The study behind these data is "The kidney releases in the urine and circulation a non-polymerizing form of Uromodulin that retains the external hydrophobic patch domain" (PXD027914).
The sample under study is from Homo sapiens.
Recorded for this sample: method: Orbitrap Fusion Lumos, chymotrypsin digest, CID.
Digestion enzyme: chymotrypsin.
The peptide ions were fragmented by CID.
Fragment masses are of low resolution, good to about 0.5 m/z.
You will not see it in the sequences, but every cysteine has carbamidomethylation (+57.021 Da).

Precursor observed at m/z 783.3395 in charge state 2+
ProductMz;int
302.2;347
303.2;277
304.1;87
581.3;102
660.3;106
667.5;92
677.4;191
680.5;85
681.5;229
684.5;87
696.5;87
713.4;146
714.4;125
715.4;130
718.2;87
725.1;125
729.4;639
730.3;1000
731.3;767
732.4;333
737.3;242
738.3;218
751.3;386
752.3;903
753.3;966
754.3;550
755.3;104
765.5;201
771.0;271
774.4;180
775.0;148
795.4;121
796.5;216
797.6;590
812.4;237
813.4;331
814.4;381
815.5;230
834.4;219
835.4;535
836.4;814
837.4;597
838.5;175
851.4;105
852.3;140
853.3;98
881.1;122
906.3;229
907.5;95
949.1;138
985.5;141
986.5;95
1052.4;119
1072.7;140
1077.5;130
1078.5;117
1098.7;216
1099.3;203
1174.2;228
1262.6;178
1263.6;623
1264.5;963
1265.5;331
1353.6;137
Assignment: none found
Precursor neutral mass: 1564.664 Da